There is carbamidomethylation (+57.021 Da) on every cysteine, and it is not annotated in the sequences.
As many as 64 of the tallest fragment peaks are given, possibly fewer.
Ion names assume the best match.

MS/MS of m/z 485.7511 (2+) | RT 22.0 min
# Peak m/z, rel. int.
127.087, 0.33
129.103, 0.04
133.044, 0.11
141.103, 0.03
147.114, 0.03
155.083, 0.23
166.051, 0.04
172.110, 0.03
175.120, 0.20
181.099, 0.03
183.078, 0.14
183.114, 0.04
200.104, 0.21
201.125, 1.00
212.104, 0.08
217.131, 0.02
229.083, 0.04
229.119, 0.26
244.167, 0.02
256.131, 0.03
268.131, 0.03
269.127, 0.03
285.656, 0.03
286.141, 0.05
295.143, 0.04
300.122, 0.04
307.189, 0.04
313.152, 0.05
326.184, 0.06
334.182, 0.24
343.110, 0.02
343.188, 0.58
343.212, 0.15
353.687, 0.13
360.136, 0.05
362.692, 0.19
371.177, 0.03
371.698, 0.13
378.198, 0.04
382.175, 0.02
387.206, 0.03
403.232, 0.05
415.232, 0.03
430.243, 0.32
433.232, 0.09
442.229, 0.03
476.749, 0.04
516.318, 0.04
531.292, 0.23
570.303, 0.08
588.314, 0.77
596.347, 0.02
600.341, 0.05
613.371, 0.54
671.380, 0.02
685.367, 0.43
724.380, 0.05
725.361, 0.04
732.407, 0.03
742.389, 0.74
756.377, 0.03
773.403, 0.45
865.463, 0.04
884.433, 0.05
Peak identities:
175.12 → y1+
343.21 → y3+
430.24 → y4+
531.29 → y5+
588.31 → y6+
685.37 → y7+
343.19 → y7++
742.39 → y8+
371.70 → y8++
229.12 → b2+
286.14 → b3+
326.18 → y3-NH3+
570.30 → y6-H2O+
285.66 → y6-H2O++
334.18 → y7-H2O++
724.38 → y8-H2O+
725.36 → y8-NH3+
362.69 → y8-H2O++
268.13 → b3-H2O+
201.13 → a2+
476.75 → precursor-H2O++
127.09 → int(GP-CO)
155.08 → int(GP)
212.10 → int(GPG)
256.13 → int(PGT)
313.15 → int(GPGT)
Call: DLGPGTSPAR
Match confidence: 99%
Molecular formula: C40H67N13O15
Theoretical neutral mass: 969.4880 Da
Error: -0.3 ppm
Intensity explained: 70%
Bonds covered: 7 of 9
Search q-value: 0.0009
Protein's organism: Trichoplusia ni
Neutral mass: 969.488 Da
Residues the ladder does not order: D1-L2, P8-A9

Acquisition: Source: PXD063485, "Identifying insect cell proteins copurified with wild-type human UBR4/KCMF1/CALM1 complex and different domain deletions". Taxonomy: Trichoplusia ni. Sample conditions: strain: High Five cells; material: purified recombinant human UBR4/KCMF1/CALM1 complex with copurified insect proteins; extract: HisTrap affinity and size-exclusion purification. The digesting enzyme was trypsin. Fragmentation was carried out by HCD, with Orbitrap Exploris 480 as the instrument.